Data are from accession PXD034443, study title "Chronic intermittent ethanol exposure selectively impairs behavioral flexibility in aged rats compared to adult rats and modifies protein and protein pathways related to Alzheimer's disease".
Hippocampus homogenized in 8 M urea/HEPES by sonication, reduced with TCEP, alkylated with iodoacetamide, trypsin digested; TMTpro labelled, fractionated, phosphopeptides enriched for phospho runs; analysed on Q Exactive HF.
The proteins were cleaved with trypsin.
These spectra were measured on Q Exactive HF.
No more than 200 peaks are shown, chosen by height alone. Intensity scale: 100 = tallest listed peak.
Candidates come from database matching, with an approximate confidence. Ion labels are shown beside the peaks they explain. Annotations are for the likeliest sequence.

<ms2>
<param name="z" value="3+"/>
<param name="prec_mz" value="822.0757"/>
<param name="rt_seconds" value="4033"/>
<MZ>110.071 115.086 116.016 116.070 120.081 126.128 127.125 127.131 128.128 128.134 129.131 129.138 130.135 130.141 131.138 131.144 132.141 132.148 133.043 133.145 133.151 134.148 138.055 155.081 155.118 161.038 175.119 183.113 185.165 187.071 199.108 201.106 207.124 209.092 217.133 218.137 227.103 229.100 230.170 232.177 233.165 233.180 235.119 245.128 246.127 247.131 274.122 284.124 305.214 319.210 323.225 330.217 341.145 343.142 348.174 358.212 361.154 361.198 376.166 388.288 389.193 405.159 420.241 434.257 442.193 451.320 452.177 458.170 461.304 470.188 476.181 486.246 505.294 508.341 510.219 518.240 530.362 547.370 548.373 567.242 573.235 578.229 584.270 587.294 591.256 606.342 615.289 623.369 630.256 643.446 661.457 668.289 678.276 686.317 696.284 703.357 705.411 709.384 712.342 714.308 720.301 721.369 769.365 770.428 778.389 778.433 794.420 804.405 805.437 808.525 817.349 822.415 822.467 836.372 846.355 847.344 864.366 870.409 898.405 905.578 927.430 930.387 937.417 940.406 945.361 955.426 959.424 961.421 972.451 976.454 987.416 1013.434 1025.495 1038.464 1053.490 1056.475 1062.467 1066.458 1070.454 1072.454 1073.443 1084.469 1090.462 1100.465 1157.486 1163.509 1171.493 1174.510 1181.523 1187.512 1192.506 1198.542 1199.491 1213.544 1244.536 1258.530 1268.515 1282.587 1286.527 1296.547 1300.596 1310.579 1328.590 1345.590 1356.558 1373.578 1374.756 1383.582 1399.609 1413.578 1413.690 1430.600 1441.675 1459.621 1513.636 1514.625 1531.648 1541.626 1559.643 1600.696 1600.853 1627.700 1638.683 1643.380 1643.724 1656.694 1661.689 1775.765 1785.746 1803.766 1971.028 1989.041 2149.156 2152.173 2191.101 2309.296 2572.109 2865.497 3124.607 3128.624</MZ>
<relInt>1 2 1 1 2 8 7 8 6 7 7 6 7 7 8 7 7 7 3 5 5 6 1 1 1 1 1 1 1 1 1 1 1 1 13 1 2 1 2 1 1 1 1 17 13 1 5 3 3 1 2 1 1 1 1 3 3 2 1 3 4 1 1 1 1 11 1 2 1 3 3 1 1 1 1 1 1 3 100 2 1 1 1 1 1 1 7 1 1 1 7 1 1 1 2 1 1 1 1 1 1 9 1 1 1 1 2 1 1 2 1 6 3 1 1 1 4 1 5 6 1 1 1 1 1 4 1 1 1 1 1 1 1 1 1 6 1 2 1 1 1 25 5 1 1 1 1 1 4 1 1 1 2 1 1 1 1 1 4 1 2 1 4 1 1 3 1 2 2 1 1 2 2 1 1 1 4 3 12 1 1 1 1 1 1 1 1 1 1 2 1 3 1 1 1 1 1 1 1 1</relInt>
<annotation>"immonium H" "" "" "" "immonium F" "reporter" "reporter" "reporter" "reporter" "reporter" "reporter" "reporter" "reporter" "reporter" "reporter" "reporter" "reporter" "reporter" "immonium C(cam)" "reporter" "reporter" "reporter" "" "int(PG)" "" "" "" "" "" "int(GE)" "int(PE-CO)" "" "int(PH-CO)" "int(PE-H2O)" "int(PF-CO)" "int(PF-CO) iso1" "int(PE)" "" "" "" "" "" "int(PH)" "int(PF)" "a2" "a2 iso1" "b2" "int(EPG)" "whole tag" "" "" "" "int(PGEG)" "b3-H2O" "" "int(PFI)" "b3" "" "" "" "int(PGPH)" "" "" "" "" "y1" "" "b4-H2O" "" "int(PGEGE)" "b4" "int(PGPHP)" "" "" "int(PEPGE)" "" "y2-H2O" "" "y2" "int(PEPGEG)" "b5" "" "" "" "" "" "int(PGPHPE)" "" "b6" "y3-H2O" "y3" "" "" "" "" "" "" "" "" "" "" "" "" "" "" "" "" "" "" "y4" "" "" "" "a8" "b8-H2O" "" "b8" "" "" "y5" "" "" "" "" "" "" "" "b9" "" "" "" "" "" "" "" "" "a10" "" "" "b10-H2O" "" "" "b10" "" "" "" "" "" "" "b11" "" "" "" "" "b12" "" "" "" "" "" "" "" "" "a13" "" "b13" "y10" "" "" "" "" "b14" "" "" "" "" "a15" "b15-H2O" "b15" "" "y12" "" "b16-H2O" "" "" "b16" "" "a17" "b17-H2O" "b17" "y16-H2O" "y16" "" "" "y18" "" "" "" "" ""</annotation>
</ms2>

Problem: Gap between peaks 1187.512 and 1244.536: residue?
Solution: Between the peaks lies a gap of 57.024, matching glycine (G), for which the residue mass is 57.021.

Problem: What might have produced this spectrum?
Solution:
  C[Carbamidomethyl]LSDPGPHPEPGEGEPFIPK[TMTpro] | 0.99